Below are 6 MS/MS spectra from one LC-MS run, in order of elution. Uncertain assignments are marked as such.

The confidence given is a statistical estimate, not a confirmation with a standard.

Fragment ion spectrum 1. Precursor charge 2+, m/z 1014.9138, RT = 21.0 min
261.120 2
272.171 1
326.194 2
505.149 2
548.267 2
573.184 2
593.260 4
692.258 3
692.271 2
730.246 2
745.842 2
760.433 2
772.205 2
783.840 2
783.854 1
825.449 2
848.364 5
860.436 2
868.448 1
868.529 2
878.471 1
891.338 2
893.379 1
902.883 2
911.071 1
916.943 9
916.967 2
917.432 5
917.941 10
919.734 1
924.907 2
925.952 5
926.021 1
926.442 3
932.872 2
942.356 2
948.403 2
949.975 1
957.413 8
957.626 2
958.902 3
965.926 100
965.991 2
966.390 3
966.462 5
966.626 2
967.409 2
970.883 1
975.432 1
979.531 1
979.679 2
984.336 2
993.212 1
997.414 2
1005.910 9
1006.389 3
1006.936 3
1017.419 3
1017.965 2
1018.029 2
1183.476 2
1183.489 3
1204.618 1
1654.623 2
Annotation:
y5	548.267
y7	760.433
b14++	891.338
b5-H3PO4	730.246
b15-H2O++	932.872
prec-H3PO4++	965.926
prec-H2O++	1005.910
prec-NH3++	1006.389
Sequence: T(+79.97)RS(+79.97)RS(+79.97)PESQVIGENTK [0.20] / T(+79.97)RSRS(+79.97)PES(+79.97)QVIGENTK [0.10] / TRS(+79.97)RS(+79.97)PES(+79.97)QVIGENTK [0.10] / anything else [0.60]
Localization is not certain.

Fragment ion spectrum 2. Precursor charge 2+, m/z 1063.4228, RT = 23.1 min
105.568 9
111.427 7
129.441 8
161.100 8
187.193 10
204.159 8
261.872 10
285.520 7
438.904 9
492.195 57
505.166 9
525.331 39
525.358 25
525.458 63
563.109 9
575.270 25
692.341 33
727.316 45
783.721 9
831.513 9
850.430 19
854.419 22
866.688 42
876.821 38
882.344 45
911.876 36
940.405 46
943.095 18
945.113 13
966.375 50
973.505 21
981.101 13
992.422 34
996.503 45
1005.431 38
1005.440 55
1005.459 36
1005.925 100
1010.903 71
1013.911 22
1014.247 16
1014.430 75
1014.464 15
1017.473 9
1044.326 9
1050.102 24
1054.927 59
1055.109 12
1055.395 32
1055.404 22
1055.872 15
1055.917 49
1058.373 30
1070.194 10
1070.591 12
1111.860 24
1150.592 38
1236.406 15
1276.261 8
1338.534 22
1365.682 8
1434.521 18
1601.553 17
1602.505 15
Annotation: no ion series assigned
Sequence: no confident match

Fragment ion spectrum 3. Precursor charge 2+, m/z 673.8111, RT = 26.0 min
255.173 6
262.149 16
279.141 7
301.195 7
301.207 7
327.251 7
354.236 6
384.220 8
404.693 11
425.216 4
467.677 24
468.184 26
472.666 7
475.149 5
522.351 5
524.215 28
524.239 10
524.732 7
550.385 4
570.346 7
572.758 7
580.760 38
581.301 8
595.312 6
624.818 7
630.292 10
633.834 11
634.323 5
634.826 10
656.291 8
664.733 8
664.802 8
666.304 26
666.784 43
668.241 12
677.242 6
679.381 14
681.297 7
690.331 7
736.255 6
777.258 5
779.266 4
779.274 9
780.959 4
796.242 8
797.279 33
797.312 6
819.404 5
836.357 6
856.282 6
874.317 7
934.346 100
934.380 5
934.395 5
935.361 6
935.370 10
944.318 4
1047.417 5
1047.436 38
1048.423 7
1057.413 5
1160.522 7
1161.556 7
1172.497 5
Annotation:
y2	262.149
y3	425.216
y4	668.241
y5	797.279
y6	934.346
y6++	467.677
y7	1047.436
y7++	524.215
y8	1160.522
y8++	580.760
y9++	630.292
b6	679.381
b9	1172.497
y5-H2O	779.274
prec-H3PO4++	624.818
prec-H2O++	664.802
y6++ isotope	468.184
Sequence: SVLIHEY(+79.97)YSR [0.85] / SVLIHEYY(+79.97)SR [0.15]
Localization is not certain.

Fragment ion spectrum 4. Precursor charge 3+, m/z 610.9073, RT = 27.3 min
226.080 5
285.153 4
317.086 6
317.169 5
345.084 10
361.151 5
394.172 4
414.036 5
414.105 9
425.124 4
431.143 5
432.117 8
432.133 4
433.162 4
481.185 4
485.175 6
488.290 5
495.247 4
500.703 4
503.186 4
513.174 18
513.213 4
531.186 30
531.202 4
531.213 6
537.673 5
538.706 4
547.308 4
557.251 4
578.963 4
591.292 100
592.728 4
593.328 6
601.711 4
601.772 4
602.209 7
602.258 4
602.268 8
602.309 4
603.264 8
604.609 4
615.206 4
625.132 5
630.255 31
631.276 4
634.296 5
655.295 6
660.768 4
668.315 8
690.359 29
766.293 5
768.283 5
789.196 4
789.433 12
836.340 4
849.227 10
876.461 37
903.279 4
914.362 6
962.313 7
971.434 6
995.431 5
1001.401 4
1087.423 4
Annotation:
y6	766.293
y8++	500.703
y9	1087.423
y4-NH3	495.247
y6-H3PO4	668.315
b2-H2O	226.080
b13-H2O++	768.283
Sequence: ENYSSYSSFSS(+79.97)PHMK [0.45] / ENYSSYSSFS(+79.97)SPHMK [0.10] / anything else [0.45]
Localization is not certain.

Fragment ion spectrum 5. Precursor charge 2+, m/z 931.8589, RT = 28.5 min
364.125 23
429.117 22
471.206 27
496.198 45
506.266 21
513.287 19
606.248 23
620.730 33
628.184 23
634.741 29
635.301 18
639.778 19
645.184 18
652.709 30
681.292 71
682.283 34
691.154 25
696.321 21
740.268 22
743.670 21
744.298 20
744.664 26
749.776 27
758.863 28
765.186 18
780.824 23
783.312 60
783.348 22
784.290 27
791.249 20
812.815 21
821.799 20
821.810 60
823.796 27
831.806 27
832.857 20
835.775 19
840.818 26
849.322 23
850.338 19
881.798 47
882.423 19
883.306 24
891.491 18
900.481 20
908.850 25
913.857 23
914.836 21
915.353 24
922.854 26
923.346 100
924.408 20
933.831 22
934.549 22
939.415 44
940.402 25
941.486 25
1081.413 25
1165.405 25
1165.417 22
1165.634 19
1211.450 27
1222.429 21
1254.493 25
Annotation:
y5	496.198
y7	681.292
y11	1211.450
b7	783.312
b9	939.415
b16++	849.322
y6-H2O	606.248
b3-NH3	364.125
b10-NH3	1165.405
b11-NH3	1222.429
b13-NH3++	740.268
b16-NH3++	840.818
prec-H2O++	922.854
prec-NH3++	923.346
int Y(+79.97)GQ	429.117
Sequence: QDHPSSMGVY(+79.97)GQESGGF [0.55] / anything else [0.45]

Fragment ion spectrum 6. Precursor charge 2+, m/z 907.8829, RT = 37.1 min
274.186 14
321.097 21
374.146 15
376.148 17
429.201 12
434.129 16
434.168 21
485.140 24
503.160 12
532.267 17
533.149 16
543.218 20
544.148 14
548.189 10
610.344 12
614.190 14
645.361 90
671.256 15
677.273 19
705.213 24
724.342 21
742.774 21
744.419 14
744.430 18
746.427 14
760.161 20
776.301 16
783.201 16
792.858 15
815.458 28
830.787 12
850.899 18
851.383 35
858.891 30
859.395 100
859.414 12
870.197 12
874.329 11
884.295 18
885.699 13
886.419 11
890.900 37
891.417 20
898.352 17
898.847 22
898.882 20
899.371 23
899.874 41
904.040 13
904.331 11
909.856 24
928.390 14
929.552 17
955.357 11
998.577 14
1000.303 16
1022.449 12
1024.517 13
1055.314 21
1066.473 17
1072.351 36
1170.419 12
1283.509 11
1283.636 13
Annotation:
y2	274.186
y4	532.267
y5	645.361
y6	744.430
y7	815.458
b4	434.129
b9	1000.303
b11	1170.419
b12	1283.509
y12-H3PO4	1283.636
b8-NH3	870.197
prec-H3PO4++	858.891
prec-H2O++	898.882
prec-NH3++	899.371
prec-NH3++ isotope	899.874
Sequence: C(+57.02)ADSNS(+79.97)GDIAVIEEVR [0.60] / C(+57.02)ADS(+79.97)NSGDIAVIEEVR [0.05] / anything else [0.35]
Localization is not certain.

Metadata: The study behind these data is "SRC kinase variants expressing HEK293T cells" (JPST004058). Sample species: Homo sapiens. Recorded for this sample: strain: HEK293T; material: cell lysate; extract: TiO2 phosphopeptide enrichment. The digesting enzyme was trypsin.